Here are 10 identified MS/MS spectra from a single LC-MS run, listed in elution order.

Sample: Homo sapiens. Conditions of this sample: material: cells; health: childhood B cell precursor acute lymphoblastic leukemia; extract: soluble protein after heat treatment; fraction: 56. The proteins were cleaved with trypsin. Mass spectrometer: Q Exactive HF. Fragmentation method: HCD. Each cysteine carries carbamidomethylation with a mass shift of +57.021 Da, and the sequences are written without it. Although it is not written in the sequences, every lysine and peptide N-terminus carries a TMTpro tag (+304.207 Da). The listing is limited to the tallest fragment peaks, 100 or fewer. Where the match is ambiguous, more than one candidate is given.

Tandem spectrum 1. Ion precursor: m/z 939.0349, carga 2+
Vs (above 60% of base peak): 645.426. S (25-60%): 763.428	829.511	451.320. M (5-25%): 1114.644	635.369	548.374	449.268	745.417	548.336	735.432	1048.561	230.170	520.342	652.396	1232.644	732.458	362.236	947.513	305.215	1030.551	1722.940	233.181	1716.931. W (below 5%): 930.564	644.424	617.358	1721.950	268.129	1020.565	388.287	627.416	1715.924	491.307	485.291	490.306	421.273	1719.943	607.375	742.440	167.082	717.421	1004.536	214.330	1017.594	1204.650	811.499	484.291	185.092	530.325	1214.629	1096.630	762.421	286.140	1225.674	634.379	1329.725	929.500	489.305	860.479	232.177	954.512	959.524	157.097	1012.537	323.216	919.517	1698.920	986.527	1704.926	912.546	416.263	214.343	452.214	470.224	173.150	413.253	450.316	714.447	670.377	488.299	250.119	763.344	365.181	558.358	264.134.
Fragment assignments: 451.320 = y1 | 548.374 = y2 | 645.426 = y3 | 732.458 = y4 | 829.511 = y5 | 930.564 = y6 | 1017.594 = y7 | 1114.644 = y8 | 1329.725 = y10 | 362.236 = b1 | 449.268 = b2 | 548.336 = b3 | 635.369 = b4 | 763.428 = b5 | 860.479 = b6 | 947.513 = b7 | 1048.561 = b8 | 1232.644 = b10 | 627.416 = y3-H2O | 714.447 = y4-H2O | 811.499 = y5-H2O | 912.546 = y6-H2O | 1096.630 = y8-H2O | 1225.674 = y9-NH3 | 530.325 = b3-H2O | 617.358 = b4-H2O | 745.417 = b5-H2O | 929.500 = b7-H2O | 1030.551 = b8-H2O | 1214.629 = b10-H2O | 421.273 = a2 | 520.342 = a3 | 607.375 = a4 | 735.432 = a5 | 919.517 = a7 | 1020.565 = a8 | 1204.650 = a10 | 157.097 = internal-PS-CO | 167.082 = internal-PS-H2O | 185.092 = internal-PS | 268.129 = internal-PST-H2O | 286.140 = internal-PST | 470.224 = internal-PSTPS | 305.215 = cleaved tag
Candidate sequences:
1. GSVSQPSTPSPPK (99%)
Precursor error: +0.1 ppm | Protein's organism: Homo sapiens

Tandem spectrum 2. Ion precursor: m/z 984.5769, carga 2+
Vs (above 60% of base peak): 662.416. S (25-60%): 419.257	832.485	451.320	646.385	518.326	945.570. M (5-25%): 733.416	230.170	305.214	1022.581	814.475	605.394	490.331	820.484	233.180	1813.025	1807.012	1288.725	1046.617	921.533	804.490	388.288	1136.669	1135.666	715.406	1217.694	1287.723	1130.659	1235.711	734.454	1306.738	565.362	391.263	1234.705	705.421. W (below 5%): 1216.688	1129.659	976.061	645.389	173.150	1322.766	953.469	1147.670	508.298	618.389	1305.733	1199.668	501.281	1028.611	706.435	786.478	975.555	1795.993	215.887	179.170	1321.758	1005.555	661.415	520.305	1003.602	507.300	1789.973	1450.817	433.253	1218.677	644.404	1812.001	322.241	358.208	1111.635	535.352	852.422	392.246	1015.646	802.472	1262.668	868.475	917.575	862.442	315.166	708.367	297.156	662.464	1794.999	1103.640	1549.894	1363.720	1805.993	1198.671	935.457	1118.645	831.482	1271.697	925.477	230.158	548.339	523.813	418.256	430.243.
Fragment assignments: 451.320 = y1 | 565.362 = y2 | 662.416 = y3 | 820.484 = y5 | 921.533 = y6 | 1022.581 = y7 | 1135.666 = y8 | 1321.758 = y10 | 419.257 = b1 | 518.326 = b2 | 646.385 = b3 | 733.416 = b4 | 832.485 = b5 | 945.570 = b6 | 1046.617 = b7 | 1147.670 = b8 | 1234.705 = b9 | 1305.733 = b10 | 548.339 = y2-NH3 | 644.404 = y3-H2O | 645.389 = y3-NH3 | 802.472 = y5-H2O | 1005.555 = y7-NH3 | 1118.645 = y8-NH3 | 715.406 = b4-H2O | 814.475 = b5-H2O | 1028.611 = b7-H2O | 1129.659 = b8-H2O | 1216.688 = b9-H2O | 1287.723 = b10-H2O | 391.263 = a1 | 490.331 = a2 | 618.389 = a3 | 705.421 = a4 | 804.490 = a5 | 917.575 = a6 | 975.555 = p-NH3²⁺ | 297.156 = internal-VQS-H2O | 315.166 = internal-VQS | 305.214 = cleaved tag | 976.061 = p-NH3²⁺ isotope | 1130.659 = b8-H2O isotope | 1136.669 = y8 isotope | 1217.694 = b9-H2O isotope | 1235.711 = b9 isotope | 1288.725 = b10-H2O isotope | 1306.738 = b10 isotope | 1322.766 = y10 isotope
Candidate sequences:
1. NVQSVITTSAPNK selected as M+1 (99%)
Protein's organism: Homo sapiens

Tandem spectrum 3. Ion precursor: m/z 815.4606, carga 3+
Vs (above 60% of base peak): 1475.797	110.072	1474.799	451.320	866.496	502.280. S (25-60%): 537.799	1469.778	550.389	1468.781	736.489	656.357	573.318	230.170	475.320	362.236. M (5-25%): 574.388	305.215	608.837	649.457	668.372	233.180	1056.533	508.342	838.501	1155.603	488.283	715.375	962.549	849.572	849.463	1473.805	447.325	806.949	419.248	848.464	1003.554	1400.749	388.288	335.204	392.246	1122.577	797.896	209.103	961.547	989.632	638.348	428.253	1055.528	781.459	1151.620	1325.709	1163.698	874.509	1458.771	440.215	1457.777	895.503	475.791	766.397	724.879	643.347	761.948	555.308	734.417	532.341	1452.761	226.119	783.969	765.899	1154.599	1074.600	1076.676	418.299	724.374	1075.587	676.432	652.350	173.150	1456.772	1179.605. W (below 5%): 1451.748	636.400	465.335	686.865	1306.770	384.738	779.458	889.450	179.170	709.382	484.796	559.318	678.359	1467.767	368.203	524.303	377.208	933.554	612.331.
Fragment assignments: 451.320 = y1 | 550.389 = y2 | 649.457 = y3 | 736.489 = y4 | 849.572 = y5 | 392.246 = b1 | 555.308 = b2 | 656.357 = b3 | 866.496 = b5 | 1003.554 = b6 | 502.280 = b6²⁺ | 1074.600 = b7 | 537.799 = b7²⁺ | 573.318 = b8²⁺ | 608.837 = b9²⁺ | 652.350 = b10²⁺ | 724.374 = b12²⁺ | 797.896 = b13²⁺ | 989.632 = y7-CH4SO | 1163.698 = y9-CH4SO | 638.348 = b3-H2O | 643.347 = b10-H2O²⁺ | 686.865 = b11-H2O²⁺ | 715.375 = b12-H2O²⁺ | 838.501 = a5 | 209.103 = internal-HA | 110.072 = immonium H | 305.215 = cleaved tag | 724.879 = b12²⁺ isotope
Candidate sequences:
1. SYTPLHAAASSGM[+15.9949]ISVVK selected as M+1 (99%)
Protein's organism: Homo sapiens

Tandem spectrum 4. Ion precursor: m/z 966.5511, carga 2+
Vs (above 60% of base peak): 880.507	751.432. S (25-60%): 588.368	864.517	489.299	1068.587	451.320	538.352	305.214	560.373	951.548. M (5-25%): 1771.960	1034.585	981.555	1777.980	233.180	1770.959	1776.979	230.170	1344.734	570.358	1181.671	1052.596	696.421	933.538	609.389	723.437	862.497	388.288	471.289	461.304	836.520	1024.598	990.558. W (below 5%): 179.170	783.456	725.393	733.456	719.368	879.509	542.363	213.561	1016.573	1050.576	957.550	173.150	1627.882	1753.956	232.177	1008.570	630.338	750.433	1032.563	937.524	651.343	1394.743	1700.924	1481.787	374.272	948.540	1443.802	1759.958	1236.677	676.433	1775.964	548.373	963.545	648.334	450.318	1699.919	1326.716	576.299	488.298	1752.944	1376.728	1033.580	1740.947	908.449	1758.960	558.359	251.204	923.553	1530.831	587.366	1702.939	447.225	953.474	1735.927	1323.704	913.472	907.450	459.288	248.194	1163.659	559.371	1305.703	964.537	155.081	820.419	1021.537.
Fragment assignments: 451.320 = y1 | 538.352 = y2 | 609.389 = y3 | 696.421 = y4 | 783.456 = y5 | 880.507 = y6 | 981.555 = y7 | 1068.587 = y8 | 1181.671 = y9 | 1344.734 = y10 | 1443.802 = y11 | 1530.831 = y12 | 489.299 = b2 | 588.368 = b3 | 751.432 = b4 | 864.517 = b5 | 951.548 = b6 | 1052.596 = b7 | 1236.677 = b9 | 1323.704 = b10 | 1394.743 = b11 | 1481.787 = b12 | 862.497 = y6-H2O | 963.545 = y7-H2O | 964.537 = y7-NH3 | 1050.576 = y8-H2O | 1163.659 = y9-H2O | 1326.716 = y10-H2O | 471.289 = b2-H2O | 570.358 = b3-H2O | 933.538 = b6-H2O | 1034.585 = b7-H2O | 1305.703 = b10-H2O | 1376.728 = b11-H2O | 374.272 = a1 | 461.304 = a2 | 560.373 = a3 | 723.437 = a4 | 836.520 = a5 | 923.553 = a6 | 1024.598 = a7 | 957.550 = p-H2O²⁺ | 305.214 = cleaved tag
Candidate sequences:
1. PSVYLSTPSSASK (99%)
Precursor error: +0.8 ppm | Protein's organism: Homo sapiens

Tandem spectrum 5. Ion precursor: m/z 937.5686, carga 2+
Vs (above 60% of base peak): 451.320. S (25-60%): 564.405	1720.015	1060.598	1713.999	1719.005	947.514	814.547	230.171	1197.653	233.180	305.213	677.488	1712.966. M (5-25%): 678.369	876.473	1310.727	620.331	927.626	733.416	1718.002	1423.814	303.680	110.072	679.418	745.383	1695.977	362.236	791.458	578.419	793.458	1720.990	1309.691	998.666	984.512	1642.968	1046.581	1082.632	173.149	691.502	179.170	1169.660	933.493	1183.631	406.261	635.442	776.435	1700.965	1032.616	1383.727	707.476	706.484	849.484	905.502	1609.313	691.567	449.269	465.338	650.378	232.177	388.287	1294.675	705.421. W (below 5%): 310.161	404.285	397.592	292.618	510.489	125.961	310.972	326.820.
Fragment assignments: 451.320 = y1 | 564.405 = y2 | 677.488 = y3 | 814.547 = y4 | 927.626 = y5 | 998.666 = y6 | 362.236 = b1 | 449.269 = b2 | 620.331 = b4 | 733.416 = b5 | 876.473 = b6 | 947.514 = b7 | 1060.598 = b8 | 1197.653 = b9 | 1310.727 = b10 | 1423.814 = b11 | 705.421 = a5 | 1169.660 = a9 | 110.072 = immonium H | 305.213 = cleaved tag
Candidate sequences:
1. GSGNLE[+14.0157]AIHIIK (90%)
Precursor error: -3.0 ppm | Protein's organism: Homo sapiens

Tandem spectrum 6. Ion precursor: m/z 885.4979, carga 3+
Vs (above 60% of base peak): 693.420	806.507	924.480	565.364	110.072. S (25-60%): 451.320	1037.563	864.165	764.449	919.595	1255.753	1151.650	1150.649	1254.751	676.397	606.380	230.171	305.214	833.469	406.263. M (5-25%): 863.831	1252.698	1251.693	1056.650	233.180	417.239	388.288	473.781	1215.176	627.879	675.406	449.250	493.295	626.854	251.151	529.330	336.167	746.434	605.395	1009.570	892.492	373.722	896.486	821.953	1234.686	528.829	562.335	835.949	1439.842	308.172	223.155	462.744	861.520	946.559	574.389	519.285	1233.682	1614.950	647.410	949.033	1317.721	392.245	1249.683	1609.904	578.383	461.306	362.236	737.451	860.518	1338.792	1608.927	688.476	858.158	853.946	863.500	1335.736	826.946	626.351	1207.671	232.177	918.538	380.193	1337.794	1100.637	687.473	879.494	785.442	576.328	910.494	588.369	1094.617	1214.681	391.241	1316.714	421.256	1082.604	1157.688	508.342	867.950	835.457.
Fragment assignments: 451.320 = y1 | 565.364 = y2 | 806.507 = y4 | 919.595 = y5 | 1056.650 = y6 | 528.829 = y6²⁺ | 1157.688 = y7 | 1254.751 = y8 | 627.879 = y8²⁺ | 406.263 = b1 | 493.295 = b2 | 606.380 = b3 | 764.449 = b5 | 924.480 = b6 | 1037.563 = b7 | 1150.649 = b8 | 1251.693 = b9 | 676.397 = y3-NH3 | 1337.794 = y9-CH4SO | 588.369 = b3-H2O | 675.406 = b4-H2O | 746.434 = b5-H2O | 1233.682 = b9-H2O | 578.383 = a3 | 896.486 = a6 | 1009.570 = a7 | 863.500 = p-CH4SO³⁺ | 223.155 = internal-HL-CO | 251.151 = internal-HL | 336.167 = internal-PTH | 449.250 = internal-PTHL | 562.335 = internal-PTHLI | 110.072 = immonium H | 305.214 = cleaved tag | 529.330 = y6²⁺ isotope | 863.831 = p-CH4SO³⁺ isotope | 864.165 = p-CH4SO³⁺ 2nd isotope | 1151.650 = b8 isotope | 1234.686 = b9-H2O isotope | 1252.698 = b9 isotope | 1255.753 = y8 isotope | 1338.792 = y9-CH4SO isotope
Candidate sequences:
1. TSLSACIITM[+15.9949]PTHLIQNK selected as M+2 (99%)
Protein's organism: Homo sapiens

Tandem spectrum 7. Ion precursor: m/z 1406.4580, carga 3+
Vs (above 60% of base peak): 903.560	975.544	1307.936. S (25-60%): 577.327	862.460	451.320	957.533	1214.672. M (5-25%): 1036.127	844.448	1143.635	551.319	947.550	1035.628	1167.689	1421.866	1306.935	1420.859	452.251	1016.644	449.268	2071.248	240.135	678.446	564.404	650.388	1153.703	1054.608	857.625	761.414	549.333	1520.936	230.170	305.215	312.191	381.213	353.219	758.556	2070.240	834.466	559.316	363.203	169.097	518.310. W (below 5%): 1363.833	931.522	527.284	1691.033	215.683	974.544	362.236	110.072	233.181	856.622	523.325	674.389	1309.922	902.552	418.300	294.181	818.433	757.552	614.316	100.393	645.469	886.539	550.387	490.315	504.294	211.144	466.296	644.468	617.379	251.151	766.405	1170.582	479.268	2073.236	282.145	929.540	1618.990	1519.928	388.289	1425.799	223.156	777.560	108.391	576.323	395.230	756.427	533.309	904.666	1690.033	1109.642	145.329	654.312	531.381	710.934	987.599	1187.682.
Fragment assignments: 451.320 = y1 | 564.404 = y2 | 678.446 = y3 | 903.560 = y5 | 1016.644 = y6 | 1153.703 = y7 | 1363.833 = y9 | 1420.859 = y10 | 710.934 = y10²⁺ | 1519.928 = y11 | 1618.990 = y12 | 1690.033 = y13 | 2070.240 = y17 | 1035.628 = y17²⁺ | 362.236 = b1 | 449.268 = b2 | 577.327 = b3 | 761.414 = b5 | 862.460 = b6 | 975.544 = b7 | 1143.635 = b9 | 1214.672 = b10 | 886.539 = y5-NH3 | 559.316 = b3-H2O | 844.448 = b6-H2O | 957.533 = b7-H2O | 549.333 = a3 | 834.466 = a6 | 947.550 = a7 | 169.097 = internal-PA | 211.144 = internal-IP | 223.156 = internal-LH-CO | 240.135 = internal-PAA | 251.151 = internal-LH | 282.145 = internal-PPS | 294.181 = internal-TIP-H2O | 312.191 = internal-TIP | 353.219 = internal-IPAA | 381.213 = internal-PPSV | 452.251 = internal-PPSVA | 527.284 = internal-PLTTN | 551.319 = internal-PAAPLT | 614.316 = internal-PLTTNS | 110.072 = immonium H | 305.215 = cleaved tag | 1036.127 = y17²⁺ isotope | 1421.866 = y10 isotope | 1520.936 = y11 isotope | 1691.033 = y13 isotope | 2071.248 = y17 isotope
Candidate sequences:
1. GSQPSTIPAAPLTTNSGLM[+15.9949]PPSVAVVGPLHIPQNIK selected as M+3 (95%)
Protein's organism: Homo sapiens

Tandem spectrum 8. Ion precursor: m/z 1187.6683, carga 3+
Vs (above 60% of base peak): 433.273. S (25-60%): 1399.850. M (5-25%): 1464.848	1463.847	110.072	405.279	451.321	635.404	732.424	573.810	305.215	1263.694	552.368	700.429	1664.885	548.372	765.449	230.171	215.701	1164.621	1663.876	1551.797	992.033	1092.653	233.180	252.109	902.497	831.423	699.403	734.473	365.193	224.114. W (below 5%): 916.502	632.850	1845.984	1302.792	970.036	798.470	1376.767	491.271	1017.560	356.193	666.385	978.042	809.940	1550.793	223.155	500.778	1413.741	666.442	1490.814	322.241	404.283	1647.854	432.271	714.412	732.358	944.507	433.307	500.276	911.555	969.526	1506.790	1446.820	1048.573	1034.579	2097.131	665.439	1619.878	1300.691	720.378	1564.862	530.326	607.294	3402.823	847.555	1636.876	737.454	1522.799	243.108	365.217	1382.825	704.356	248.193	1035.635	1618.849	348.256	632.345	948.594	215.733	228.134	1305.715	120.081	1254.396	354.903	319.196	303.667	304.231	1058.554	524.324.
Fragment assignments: 451.321 = y1 | 552.368 = y2 | 699.403 = y3 | 798.470 = y4 | 911.555 = y5 | 1463.847 = y11 | 732.424 = y11²⁺ | 433.273 = b1 | 530.326 = b2 | 714.412 = b4 | 916.502 = b6 | 1017.560 = b7 | 1164.621 = b8 | 1263.694 = b9 | 1376.767 = b10 | 1490.814 = b11 | 1845.984 = b14 | 992.033 = b15²⁺ | 1048.573 = b16²⁺ | 433.307 = y1-H2O | 635.404 = y3-CH4SO | 734.473 = y4-CH4SO | 847.555 = y5-CH4SO | 1035.635 = y7-CH4SO | 1092.653 = y8-CH4SO | 1302.792 = y10-CH4SO | 1399.850 = y11-CH4SO | 1446.820 = y11-NH3 | 700.429 = y11-CH4SO²⁺ | 405.279 = a1 | 224.114 = internal-NH-CO | 228.134 = internal-LN | 243.108 = internal-NQ | 252.109 = internal-NH | 356.193 = internal-LNQ | 365.193 = internal-INH | 365.217 = internal-PPLG | 110.072 = immonium H | 120.081 = immonium F | 305.215 = cleaved tag | 1464.848 = y11 isotope
Candidate sequences:
1. QPPSTTTFVLNQINHLPPLGSTIVM[+15.9949]TK selected as M+2 (99%)
Protein's organism: Homo sapiens

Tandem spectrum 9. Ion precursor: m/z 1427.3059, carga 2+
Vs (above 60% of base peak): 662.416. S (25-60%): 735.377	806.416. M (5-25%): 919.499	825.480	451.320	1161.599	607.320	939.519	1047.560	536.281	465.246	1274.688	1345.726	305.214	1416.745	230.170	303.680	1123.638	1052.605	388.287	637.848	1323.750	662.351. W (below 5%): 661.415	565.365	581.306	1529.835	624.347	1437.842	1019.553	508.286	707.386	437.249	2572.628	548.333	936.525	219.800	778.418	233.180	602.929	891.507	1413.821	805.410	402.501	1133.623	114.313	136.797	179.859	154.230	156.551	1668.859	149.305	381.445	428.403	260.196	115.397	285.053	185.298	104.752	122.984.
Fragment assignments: 451.320 = y1 | 565.365 = y2 | 662.416 = y3 | 825.480 = y4 | 939.519 = y5 | 1052.605 = y6 | 1123.638 = y7 | 1323.750 = y9 | 465.246 = b1 | 536.281 = b2 | 607.320 = b3 | 735.377 = b4 | 806.416 = b5 | 919.499 = b6 | 1047.560 = b7 | 1161.599 = b8 | 1274.688 = b9 | 1345.726 = b10 | 1416.745 = b11 | 1529.835 = b12 | 548.333 = y2-NH3 | 437.249 = a1 | 508.286 = a2 | 707.386 = a4 | 778.418 = a5 | 891.507 = a6 | 305.214 = cleaved tag
Candidate sequences:
1. CAAQALQNIAAISLAINYPNK selected as M+1 (99%)
Protein's organism: Homo sapiens

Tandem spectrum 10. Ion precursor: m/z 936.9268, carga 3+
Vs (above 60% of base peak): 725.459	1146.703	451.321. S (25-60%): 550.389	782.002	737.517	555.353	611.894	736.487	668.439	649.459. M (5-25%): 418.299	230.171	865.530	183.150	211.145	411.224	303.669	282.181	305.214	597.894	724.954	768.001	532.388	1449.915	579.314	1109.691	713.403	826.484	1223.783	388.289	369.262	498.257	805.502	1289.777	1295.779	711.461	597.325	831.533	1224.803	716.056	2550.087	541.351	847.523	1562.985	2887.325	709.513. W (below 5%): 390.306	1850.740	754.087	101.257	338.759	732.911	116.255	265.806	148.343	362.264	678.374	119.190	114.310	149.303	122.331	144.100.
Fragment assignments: 451.321 = y1 | 550.389 = y2 | 649.459 = y3 | 736.487 = y4 | 865.530 = y5 | 1146.703 = y8 | 737.517 = b1 | 369.262 = b1²⁺ | 1109.691 = b5 | 555.353 = b5²⁺ | 611.894 = b6²⁺ | 668.439 = b7²⁺ | 1449.915 = b8 | 725.459 = b8²⁺ | 1562.985 = b9 | 782.002 = b9²⁺ | 831.533 = b10²⁺ | 847.523 = y5-H2O | 709.513 = a1 | 183.150 = internal-PL-CO | 211.145 = internal-PL | 282.181 = internal-PLA | 411.224 = internal-PLAE | 498.257 = internal-PLAES | 597.325 = internal-PLAESV | 305.214 = cleaved tag
Candidate sequences:
1. KPFGAILNLVPLAESVVK selected as M+1 (99%)
Protein's organism: Homo sapiens